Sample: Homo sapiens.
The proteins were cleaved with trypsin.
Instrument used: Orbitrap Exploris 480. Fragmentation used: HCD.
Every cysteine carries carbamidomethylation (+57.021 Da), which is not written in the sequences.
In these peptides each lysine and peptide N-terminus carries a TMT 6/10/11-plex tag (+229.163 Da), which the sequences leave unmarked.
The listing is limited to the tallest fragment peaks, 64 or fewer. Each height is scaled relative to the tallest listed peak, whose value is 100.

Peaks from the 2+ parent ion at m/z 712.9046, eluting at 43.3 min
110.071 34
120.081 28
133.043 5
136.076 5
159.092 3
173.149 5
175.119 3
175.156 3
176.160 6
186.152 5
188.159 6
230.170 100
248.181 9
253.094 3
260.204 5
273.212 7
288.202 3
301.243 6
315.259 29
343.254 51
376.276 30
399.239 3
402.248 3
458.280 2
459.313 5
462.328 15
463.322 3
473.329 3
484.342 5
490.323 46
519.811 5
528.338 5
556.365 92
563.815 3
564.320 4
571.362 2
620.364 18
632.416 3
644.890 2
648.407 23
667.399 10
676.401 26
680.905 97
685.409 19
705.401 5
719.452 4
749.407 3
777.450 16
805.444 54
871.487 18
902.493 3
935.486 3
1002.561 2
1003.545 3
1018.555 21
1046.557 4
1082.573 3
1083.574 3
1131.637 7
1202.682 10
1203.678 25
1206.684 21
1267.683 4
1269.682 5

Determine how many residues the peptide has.
The peptide is 7 residues long.

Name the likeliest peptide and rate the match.
1. LFWEPM(+15.99)K | 99%

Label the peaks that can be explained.
120.081	immonium F
159.092	immonium W
230.170	tag ion
315.259	a1
343.254	b1
376.276	y1
459.313	y2-CH4SO
462.328	a2
490.323	b2
556.365	y3-CH4SO
620.364	y3
648.407	a3
676.401	b3
680.905	precursor-CH4SO++
685.409	y4-CH4SO
749.407	y4
777.450	a4
805.444	b4
871.487	y5-CH4SO
902.493	b5
935.486	y5
1018.555	y6-CH4SO

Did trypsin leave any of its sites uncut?
Missed sites: 0.

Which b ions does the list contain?
b1, b2, b3, b4 and b5.